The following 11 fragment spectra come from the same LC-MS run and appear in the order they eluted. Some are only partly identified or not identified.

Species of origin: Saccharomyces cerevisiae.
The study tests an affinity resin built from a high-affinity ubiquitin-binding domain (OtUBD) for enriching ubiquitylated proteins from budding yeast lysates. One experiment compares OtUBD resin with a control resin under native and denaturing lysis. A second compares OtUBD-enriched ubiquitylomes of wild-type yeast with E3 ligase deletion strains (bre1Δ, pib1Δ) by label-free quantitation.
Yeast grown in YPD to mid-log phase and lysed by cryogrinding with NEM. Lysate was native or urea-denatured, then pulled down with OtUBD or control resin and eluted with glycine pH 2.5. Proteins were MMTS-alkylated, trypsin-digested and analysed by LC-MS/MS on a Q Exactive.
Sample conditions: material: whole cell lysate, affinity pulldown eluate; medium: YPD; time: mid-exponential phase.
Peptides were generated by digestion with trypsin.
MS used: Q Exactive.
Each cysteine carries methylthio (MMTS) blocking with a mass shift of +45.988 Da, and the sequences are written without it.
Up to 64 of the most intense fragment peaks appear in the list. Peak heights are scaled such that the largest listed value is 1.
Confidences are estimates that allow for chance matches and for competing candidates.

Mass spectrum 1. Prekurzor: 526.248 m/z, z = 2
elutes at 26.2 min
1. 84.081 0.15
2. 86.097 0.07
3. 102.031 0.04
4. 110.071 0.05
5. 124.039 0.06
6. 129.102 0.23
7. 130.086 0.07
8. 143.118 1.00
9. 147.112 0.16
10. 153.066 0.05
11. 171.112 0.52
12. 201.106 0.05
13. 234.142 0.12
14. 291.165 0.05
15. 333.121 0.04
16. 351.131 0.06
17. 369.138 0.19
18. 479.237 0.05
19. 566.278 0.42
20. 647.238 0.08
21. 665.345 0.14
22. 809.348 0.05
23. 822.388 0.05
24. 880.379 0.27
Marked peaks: 84.081 imm. K-NH3, 129.102 y1-H2O, 130.086 y1-NH3, 147.112 y1, 234.142 y2, 291.165 y3, 369.138 b4-H2O, 479.237 y5, 566.278 y6, 665.345 y7
ID: [-17.0265]-QSSTVSSTGSK, probability 0.99
PTMs: cyclisation to pyroglutamate on the N-terminus; Cleavages seen: 6 of 10; Source protein: Adenylyl cyclase-associated protein (SRV2, P17555)

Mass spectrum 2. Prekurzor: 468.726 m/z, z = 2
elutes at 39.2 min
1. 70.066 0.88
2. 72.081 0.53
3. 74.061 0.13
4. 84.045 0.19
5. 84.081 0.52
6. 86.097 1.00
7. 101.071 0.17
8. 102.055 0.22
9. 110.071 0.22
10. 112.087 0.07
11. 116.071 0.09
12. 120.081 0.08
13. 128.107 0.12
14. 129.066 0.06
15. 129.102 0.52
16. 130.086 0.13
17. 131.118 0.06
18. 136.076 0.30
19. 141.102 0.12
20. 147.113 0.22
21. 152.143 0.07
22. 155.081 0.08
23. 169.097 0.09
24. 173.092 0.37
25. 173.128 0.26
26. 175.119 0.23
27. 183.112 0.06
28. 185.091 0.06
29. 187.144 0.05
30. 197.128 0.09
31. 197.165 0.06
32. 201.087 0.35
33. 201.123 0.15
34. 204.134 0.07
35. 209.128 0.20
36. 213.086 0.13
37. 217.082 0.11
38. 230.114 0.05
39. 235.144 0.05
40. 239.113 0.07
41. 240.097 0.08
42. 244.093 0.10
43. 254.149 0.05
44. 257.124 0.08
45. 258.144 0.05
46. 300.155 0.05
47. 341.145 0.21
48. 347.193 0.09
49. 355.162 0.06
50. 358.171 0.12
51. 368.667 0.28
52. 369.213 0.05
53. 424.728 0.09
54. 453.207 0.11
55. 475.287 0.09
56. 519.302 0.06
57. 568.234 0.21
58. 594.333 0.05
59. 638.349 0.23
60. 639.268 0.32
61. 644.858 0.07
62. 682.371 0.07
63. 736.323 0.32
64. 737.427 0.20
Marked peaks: 70.066 imm. P, 72.081 imm. V, 74.061 imm. T, 112.087 imm. R-NH3, 136.076 imm. Y, 173.128 a2, 175.119 y1, 183.112 b2-H2O, 201.123 b2, 368.667 y6^2, 369.213 b4, 453.207 y3, 568.234 y4, 639.268 y5, 736.323 y6
ID: VTPADYDR, probability 0.98
PTMs: none; Cleavages seen: 5 of 7; Source protein: Sulfite reductase [NADPH] flavoprotein component (MET10, P39692)

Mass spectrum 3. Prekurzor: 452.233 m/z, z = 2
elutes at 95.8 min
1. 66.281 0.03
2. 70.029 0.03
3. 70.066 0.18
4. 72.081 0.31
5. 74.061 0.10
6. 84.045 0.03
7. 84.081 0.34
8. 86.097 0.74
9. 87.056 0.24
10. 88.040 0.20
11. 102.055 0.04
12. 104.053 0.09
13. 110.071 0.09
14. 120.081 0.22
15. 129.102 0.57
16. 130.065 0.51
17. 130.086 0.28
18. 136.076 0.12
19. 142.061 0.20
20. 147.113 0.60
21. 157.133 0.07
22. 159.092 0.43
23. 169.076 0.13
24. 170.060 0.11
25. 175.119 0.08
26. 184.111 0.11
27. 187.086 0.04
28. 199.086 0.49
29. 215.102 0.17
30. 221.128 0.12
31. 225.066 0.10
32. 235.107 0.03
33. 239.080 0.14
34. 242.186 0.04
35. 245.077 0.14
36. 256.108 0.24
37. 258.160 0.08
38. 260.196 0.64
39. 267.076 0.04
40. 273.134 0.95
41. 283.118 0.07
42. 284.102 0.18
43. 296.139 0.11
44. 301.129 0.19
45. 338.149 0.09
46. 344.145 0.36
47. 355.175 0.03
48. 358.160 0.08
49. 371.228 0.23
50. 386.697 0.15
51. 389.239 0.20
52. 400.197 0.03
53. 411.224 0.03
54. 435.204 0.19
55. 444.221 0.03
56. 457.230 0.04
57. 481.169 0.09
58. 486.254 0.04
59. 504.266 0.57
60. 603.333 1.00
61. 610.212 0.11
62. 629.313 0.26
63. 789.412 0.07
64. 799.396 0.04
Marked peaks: 72.081 imm. V, 84.045 imm. E-H2O, 84.081 imm. K-NH3, 86.097 imm. L/I, 87.056 a1, 88.040 imm. D, 102.055 imm. E, 129.102 y1-H2O, 130.086 y1-NH3, 147.113 y1, 159.092 imm. W, 215.102 int. VD, 242.186 y2-H2O, 245.077 int. DE, 260.196 y2, 273.134 a2, 283.118 b2-H2O, 284.102 b2-NH3, 301.129 b2, 344.145 int. VDE, 358.160 int. DEL, 371.228 y3-H2O, 386.697 y6-NH3^2, 389.239 y3, 400.197 b3, 457.230 int. VDEL, 486.254 y4-H2O, 504.266 y4, 603.333 y5, 789.412 y6
ID: NWVDELK, probability 0.99
PTMs: none; Cleavages seen: 6 of 6; Source protein: GTP-binding protein YPT52 (YPT52, P36018)

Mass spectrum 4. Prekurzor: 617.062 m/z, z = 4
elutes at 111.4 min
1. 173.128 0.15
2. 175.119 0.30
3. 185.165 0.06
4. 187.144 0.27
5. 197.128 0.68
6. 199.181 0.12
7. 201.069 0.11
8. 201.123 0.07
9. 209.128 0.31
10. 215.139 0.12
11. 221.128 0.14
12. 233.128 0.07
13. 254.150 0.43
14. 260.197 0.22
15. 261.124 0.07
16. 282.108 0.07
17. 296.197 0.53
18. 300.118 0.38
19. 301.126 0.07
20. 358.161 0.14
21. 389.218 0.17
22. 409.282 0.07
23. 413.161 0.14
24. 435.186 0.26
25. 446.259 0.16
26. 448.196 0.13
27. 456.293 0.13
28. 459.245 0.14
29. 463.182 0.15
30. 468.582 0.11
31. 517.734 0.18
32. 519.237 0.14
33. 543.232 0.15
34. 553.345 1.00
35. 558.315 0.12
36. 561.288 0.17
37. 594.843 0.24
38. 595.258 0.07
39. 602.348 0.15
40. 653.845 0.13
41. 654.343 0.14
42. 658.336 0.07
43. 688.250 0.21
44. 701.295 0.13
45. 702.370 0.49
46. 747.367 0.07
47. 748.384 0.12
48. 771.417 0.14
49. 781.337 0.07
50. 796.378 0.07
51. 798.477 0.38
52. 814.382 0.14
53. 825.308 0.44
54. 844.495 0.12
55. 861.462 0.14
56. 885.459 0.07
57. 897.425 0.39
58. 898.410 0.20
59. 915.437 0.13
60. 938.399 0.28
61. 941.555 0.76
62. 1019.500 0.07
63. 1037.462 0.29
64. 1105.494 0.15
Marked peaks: 175.119 y1, 282.108 int. PSD-H2O, 300.118 int. PSD, 389.218 int. PYK, 456.293 y4, 463.182 int. PSDY, 468.582 y12^3, 543.232 b5, 553.345 y5, 653.845 y11^2, 654.343 y11^2 isotope, 701.295 b7, 702.370 y12^2, 796.378 b8-H2O, 814.382 b8, 844.495 y7, 897.425 b9-H2O, 898.410 b9-NH3, 915.437 b9, 941.555 y8
ID: GGQYHGTLTFPSDYPYKPPAIR, probability 0.99
PTMs: none; Cleavages seen: 11 of 21; Source protein: Ubiquitin-conjugating enzyme E2 6 (UBC6, P33296)

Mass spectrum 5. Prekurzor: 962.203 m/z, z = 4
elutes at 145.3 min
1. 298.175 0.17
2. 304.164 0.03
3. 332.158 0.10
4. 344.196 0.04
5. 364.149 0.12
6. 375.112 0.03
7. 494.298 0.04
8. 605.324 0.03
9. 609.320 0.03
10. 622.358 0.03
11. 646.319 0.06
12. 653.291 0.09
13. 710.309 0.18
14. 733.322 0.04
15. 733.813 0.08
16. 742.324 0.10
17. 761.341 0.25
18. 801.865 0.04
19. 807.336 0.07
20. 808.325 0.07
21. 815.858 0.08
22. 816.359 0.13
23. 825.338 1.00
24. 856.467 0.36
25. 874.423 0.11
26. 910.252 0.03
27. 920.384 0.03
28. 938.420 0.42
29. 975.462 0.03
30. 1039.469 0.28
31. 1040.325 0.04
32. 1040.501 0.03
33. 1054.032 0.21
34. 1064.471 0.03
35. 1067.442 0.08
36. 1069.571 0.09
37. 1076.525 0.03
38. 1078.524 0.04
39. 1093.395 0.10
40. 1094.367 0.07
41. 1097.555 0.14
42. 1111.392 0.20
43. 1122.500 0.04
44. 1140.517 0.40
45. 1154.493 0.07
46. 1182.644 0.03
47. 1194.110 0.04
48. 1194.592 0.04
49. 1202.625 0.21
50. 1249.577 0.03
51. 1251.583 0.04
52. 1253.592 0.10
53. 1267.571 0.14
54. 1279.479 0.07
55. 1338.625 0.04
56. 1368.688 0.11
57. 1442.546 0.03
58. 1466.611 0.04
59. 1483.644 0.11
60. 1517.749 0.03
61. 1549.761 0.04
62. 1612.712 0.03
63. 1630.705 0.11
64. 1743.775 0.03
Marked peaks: 298.175 int. PIS, 332.158 int. PAY, 375.112 b4, 494.298 y4, 605.324 y5-NH3, 609.320 int. PISPVD, 622.358 y5, 856.467 y7, 910.252 b9-NH3, 1054.032 y18^2, 1069.571 y9, 1093.395 b11-H2O, 1094.367 b11-NH3, 1097.555 y19^2, 1111.392 b11, 1182.644 y10, 1194.110 y21-NH3^2, 1202.625 y21^2, 1279.479 b13, 1442.546 b14, 1517.749 y13-NH3, 1612.712 b30^2
ID: DGSDTCTSNLAPAYPISPVDNFNTHINVPHQFISK, probability 0.90
PTMs: only the fixed ones; Cleavages seen: 11 of 34; Source protein: Protein SUR7 (SUR7, P54003)

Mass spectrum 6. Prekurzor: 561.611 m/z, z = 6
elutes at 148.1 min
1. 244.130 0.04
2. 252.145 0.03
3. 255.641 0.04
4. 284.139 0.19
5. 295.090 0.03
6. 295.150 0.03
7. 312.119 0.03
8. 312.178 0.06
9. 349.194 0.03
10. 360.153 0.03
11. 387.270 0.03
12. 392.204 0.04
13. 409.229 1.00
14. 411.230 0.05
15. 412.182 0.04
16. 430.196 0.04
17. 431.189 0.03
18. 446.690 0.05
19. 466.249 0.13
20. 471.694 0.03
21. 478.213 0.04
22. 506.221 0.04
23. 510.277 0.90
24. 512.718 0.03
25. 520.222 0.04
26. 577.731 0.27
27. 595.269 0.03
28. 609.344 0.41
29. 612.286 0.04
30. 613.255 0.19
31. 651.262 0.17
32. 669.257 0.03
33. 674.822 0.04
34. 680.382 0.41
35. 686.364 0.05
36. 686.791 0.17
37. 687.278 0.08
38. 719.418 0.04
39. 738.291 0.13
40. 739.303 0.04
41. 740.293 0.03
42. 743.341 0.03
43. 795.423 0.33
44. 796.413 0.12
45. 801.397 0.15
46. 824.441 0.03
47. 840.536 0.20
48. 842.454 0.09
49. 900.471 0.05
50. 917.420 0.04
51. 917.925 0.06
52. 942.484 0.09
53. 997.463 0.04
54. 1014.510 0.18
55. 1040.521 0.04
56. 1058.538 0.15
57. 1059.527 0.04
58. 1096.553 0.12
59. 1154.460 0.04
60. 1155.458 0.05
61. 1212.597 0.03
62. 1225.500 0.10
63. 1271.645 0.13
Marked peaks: 244.130 int. DK, 255.641 y4^2, 295.150 y2-NH3, 312.119 b3-NH3, 312.178 y2, 360.153 int. PFD, 392.204 y3-NH3, 409.229 y3, 412.182 b4-H2O, 430.196 b4, 431.189 int. PFDA, 510.277 y4, 609.344 y5, 674.822 y12^2, 680.382 y6, 917.420 y17^2, 917.925 y17^2 isotope, 942.484 y8, 1014.510 b9, 1096.553 y10, 1271.645 b12
ID: NVDTIDKLDVTGLFGGSFHHDGPFDAVTPHR, probability 0.90
PTMs: none; Cleavages seen: 12 of 30; Source protein: Protein PAL1 (PAL1, Q05518)

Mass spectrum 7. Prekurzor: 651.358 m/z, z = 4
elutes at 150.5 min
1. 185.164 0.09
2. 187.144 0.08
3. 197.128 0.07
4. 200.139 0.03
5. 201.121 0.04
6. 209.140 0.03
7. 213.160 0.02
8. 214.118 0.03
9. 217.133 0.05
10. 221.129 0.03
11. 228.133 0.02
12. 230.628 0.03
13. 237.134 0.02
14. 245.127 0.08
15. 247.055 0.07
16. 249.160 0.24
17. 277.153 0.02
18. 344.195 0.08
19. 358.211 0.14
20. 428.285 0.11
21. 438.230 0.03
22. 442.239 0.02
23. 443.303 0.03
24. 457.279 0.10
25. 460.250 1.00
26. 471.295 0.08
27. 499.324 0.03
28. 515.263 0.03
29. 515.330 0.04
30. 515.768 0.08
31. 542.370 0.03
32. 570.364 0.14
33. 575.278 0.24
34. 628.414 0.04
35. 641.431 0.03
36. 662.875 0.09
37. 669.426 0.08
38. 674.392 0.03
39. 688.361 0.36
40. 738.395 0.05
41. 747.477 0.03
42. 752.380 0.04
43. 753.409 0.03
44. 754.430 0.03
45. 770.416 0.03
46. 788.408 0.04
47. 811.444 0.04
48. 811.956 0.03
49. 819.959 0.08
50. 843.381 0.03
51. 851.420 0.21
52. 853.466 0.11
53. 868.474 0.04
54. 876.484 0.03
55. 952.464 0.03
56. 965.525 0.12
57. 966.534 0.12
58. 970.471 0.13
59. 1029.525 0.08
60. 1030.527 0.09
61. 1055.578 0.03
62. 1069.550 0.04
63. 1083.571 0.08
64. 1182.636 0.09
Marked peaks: 185.164 int. IV-CO, 197.128 b2, 200.139 int. NL-CO, 201.121 int. IS, 213.160 int. IV, 228.133 int. NL, 230.628 y4^2, 245.127 y2-NH3, 249.160 int. LY-CO, 277.153 int. LY, 344.195 b3, 358.211 int. PFL, 442.239 y4-H2O, 457.279 b4, 460.250 y4, 471.295 int. PFLI, 542.370 a5, 570.364 b5, 575.278 y5, 662.875 b13^2, 669.426 b6, 688.361 y6, 753.409 y14^2, 811.444 b16-NH3^2, 819.959 b16^2, 851.420 y7
ID: VPFLIVPGHHGGIISNLYLDPTSR, probability 0.99
PTMs: none; Cleavages seen: 12 of 23; Source protein: SAGA complex subunit SPT8 (SPT8, P38915)

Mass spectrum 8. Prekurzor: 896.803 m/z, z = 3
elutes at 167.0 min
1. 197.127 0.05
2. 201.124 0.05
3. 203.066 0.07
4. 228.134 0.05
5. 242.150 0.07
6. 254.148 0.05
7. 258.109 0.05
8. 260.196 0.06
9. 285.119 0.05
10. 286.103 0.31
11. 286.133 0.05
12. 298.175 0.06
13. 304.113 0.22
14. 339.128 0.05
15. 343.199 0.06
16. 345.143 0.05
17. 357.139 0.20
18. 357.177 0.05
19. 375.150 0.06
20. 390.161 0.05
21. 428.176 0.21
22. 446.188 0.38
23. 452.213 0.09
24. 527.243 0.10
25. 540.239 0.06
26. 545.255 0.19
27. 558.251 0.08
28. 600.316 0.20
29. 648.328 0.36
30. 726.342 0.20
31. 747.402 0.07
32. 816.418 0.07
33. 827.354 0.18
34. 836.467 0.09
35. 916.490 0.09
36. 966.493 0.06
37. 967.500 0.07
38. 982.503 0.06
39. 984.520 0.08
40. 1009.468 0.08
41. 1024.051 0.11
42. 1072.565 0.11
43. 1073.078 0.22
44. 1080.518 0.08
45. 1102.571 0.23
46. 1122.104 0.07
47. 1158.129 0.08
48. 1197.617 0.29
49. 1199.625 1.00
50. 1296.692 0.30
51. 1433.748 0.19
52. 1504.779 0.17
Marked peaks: 201.124 int. VT, 203.066 b2, 242.150 int. LQ, 258.109 int. QE, 260.196 y2, 286.103 b3-H2O, 304.113 b3, 343.199 int. TAAV, 357.139 b4-H2O, 375.150 b4, 428.176 b5-H2O, 446.188 b5, 527.243 b6-H2O, 545.255 b6, 836.467 y8, 966.493 y18^2, 1072.565 y20^2, 1122.104 y21^2, 1197.617 y11, 1296.692 y12, 1433.748 y13, 1504.779 y14
ID: SDTAAVVLQEGIAHVCLVTSSSTILK, probability 0.90
PTMs: only the fixed ones; Cleavages seen: 12 of 25; Source protein: Protein DOM34 (DOM34, P33309)

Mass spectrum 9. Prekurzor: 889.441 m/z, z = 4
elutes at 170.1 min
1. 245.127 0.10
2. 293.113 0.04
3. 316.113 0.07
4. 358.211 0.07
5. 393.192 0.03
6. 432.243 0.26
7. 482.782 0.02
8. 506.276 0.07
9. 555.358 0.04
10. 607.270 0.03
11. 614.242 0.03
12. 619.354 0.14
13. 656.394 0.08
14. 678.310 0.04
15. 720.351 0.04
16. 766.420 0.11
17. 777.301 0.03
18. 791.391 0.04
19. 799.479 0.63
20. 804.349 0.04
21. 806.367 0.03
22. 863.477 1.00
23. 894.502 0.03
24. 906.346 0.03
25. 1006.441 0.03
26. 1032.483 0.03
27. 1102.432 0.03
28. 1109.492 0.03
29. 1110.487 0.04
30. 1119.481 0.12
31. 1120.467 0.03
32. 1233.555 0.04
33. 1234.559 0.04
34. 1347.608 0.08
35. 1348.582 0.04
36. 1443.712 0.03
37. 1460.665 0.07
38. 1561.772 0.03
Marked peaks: 245.127 y4-NH3^2, 293.113 int. YE, 316.113 b3, 358.211 int. IPF, 393.192 y3, 432.243 y7^2, 506.276 y4, 555.358 y5-CH4SO, 614.242 b6, 619.354 y5, 766.420 y6, 777.301 b7, 799.479 y7-CH4SO, 863.477 y7, 906.346 b8, 1102.432 b10-NH3, 1233.555 b22^2, 1460.665 b13
ID: AEDPSNYENVIDIAEQAGKYEELIPFLLM[+15.9949]AR, probability 0.90
PTMs: oxidation on M29; Cleavages seen: 11 of 30; Source protein: Clathrin heavy chain (CHC1, P22137)

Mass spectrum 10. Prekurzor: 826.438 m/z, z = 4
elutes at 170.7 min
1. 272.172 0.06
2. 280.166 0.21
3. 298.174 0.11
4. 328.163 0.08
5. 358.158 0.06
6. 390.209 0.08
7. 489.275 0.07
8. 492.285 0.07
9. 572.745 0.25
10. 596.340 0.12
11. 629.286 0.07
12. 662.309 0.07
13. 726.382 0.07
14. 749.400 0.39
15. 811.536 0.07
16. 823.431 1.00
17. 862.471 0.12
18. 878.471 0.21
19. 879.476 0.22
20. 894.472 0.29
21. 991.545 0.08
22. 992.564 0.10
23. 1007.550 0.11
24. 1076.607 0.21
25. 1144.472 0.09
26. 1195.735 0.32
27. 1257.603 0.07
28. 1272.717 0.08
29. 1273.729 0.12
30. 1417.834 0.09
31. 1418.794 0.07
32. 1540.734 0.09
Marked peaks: 280.166 int. VPT-H2O, 298.174 int. VPT, 572.745 b10^2, 629.286 b11^2, 726.382 y6, 823.431 y7, 894.472 y8, 1007.550 y9, 1144.472 b10, 1540.734 b14
ID: IMGHYENANNLLAVPTFPLSLLAPPTSFFK, probability 0.90
PTMs: none; Cleavages seen: 7 of 29; Source protein: Sec sixty-one protein homolog (SSH1, P38353)

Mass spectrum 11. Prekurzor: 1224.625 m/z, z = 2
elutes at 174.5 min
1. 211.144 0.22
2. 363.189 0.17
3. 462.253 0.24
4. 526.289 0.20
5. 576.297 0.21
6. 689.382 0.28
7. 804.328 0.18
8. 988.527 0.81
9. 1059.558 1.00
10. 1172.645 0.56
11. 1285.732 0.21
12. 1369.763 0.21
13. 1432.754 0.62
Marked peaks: 363.189 y3, 462.253 y4, 576.297 y5, 689.382 y6, 988.527 y9, 1059.558 y10, 1172.645 y11, 1285.732 y12, 1432.754 y13
ID: IDMGDGTNLVM[+15.9949]ILAGELLNVSEK, probability 0.70; else IDM[+15.9949]GDGTNLVMILAGELLNVSEK, probability 0.15
Source protein: T-complex protein 1 subunit theta (CCT8, P47079)